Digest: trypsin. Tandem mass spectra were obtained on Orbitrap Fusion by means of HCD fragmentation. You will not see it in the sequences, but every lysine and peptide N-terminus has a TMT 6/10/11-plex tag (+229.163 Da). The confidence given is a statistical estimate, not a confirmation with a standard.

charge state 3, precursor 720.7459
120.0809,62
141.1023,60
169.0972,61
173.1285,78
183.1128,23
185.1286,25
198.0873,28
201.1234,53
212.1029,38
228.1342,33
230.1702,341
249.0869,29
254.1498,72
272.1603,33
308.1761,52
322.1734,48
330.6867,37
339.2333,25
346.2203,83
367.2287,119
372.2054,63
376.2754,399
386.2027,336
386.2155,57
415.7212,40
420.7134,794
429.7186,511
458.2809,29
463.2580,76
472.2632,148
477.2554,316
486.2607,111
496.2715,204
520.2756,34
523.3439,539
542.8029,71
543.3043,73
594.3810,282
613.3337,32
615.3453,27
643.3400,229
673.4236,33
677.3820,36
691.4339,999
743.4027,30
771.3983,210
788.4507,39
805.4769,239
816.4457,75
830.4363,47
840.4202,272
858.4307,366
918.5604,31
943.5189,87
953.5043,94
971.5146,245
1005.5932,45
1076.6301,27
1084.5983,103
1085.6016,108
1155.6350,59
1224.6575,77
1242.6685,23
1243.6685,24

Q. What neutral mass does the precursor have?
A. 2159.216 Da, found by subtracting 1.00728 from the m/z and multiplying the difference by 3.

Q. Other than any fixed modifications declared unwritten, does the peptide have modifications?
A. No.

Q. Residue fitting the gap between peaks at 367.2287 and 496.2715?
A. With a residue mass of 129.0426, glutamate (E) matches the gap of 129.0428.

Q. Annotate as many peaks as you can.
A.
m/z 376.2754: y1
m/z 523.3439: y2
m/z 594.3810: y3
m/z 691.4339: y4
m/z 346.2203: y4++
m/z 805.4769: y5
m/z 918.5604: y6
m/z 1005.5932: y7
m/z 1076.6301: y8
m/z 367.2287: b1
m/z 496.2715: b2
m/z 643.3400: b3
m/z 322.1734: b3++
m/z 771.3983: b4
m/z 386.2027: b4++
m/z 858.4307: b5
m/z 429.7186: b5++
m/z 971.5146: b6
m/z 486.2607: b6++
m/z 1084.5983: b7
m/z 542.8029: b7++
m/z 1155.6350: b8
m/z 1242.6685: b9
m/z 673.4236: y4-H2O
m/z 788.4507: y5-NH3
m/z 840.4202: b5-H2O
m/z 420.7134: b5-H2O++
m/z 953.5043: b6-H2O
m/z 477.2554: b6-H2O++
m/z 1224.6575: b9-H2O
m/z 339.2333: a1
m/z 615.3453: a3
m/z 743.4027: a4
m/z 830.4363: a5
m/z 943.5189: a6
m/z 141.1023: int PA-CO
m/z 169.0972: int PA
m/z 173.1285: int SI-CO
m/z 183.1128: int SI-H2O
m/z 185.1286: int LA
m/z 201.1234: int SI
m/z 212.1029: int NP
m/z 228.1342: int LN
m/z 254.1498: int LAS-H2O
m/z 272.1603: int LAS
m/z 120.0809: F immonium
m/z 230.1702: intact tag
m/z 543.3043: b7++ isotope
m/z 1085.6016: b7 isotope
m/z 1243.6685: b9 isotope

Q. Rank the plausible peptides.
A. HEFQSILASLNPAFK (prob. 99%)

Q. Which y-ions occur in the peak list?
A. y1, y2, y3, y4, y5, y6, y7 and y8.